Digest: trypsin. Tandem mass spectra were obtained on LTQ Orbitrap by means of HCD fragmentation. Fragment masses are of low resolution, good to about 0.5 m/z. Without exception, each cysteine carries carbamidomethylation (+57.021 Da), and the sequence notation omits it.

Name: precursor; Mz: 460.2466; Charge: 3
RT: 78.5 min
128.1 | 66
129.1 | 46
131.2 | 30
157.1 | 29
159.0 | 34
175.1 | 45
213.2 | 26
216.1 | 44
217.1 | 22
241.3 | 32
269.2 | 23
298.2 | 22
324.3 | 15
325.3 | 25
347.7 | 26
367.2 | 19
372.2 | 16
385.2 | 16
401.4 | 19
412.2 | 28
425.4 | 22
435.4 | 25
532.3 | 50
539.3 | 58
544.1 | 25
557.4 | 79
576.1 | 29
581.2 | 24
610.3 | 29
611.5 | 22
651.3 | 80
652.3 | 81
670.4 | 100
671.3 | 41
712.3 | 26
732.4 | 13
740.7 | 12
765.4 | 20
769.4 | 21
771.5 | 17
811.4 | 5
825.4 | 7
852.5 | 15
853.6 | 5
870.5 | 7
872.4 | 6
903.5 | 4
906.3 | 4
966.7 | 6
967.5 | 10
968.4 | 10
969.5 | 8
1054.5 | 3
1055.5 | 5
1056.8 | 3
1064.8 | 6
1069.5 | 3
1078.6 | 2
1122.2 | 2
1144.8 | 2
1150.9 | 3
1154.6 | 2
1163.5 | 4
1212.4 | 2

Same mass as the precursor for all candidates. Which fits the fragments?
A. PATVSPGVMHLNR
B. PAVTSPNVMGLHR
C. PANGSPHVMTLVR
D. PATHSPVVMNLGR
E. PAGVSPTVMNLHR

Choice E (PAGVSPTVMNLHR). Count the b and y ions that match: 6 for A, 6 for B, 1 for C, 1 for D and 15 for E.

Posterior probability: 99%
Marked peaks:
- y1-H2O or y2 2+, 157.1
- y1, 175.1
- y3 2+, 213.2
- b4, 325.3
- y6 2+ or y10 3+, 385.2
- b5, 412.2
- y3, 425.4
- y4, 539.3
- b7, 610.3
- y5-H2O, 652.3
- y5, 670.4
- y5 13C, 671.3
- y6, 769.4
- y7-H2O, 852.5
- y7-H2O 13C, 853.6
- y7, 870.5
- y8, 967.5
- y9, 1054.5